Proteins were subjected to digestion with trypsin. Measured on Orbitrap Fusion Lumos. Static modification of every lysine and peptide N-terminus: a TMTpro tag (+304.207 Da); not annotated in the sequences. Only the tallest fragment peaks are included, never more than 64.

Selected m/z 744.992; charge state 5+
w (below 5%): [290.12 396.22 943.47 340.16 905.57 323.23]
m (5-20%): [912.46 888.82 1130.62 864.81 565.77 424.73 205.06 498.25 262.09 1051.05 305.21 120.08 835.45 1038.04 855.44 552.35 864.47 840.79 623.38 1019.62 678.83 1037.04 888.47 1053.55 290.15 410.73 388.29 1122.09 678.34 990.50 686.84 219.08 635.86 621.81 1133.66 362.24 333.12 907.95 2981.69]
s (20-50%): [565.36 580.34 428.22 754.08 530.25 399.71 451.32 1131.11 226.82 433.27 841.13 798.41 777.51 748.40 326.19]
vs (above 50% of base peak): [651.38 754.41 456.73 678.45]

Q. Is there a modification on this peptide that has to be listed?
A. Yes, the peptide bears oxidation on M5 and oxidation on M8.

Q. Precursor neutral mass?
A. 3719.924 Da, which is the difference m/z − 1.00728 multiplied by 5.

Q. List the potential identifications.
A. GAFAM(ox)GGM(ox)AAFIPSKDEEHNNQVLNK
How sure: confident

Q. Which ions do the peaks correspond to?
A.
b4 651.38
y14^3+ isotope 754.41
y3 678.45
y2 565.36
b3 580.34
y14^3+ 754.08
y1 451.32
y14^2+ isotope 1131.11
b2 433.27
y16^3+ isotope 841.13
b5 798.41
y4 777.51
b7 912.46
y14^2+ 1130.62
y17^3+ isotope 864.81
int(M(ox)G) 205.06
int(M(ox)GG) 262.09
tag ion 305.21
imm. F 120.08
b6 855.44
a3 552.35
y17^3+ 864.47
y16^3+ 840.79
a4 623.38
y6 1019.62
int(AFA) 290.15
y14-17^2+ 1122.09
int(PSKDEE) 990.50
int(AM(ox)) 219.08
y8^2+ 635.86
y7 1133.66
b1 362.24
int(AM(ox)GG) 333.12
int(M(ox)AA) 290.12
y5 905.57

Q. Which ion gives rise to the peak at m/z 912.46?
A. The m/z 912.46 peak is b7, meaning the first 7 residues (GAFAMGG), charge 1+.

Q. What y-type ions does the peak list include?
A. y1, y2, y3, y4, y5, y6, y7, y8, y14, y16 and y17.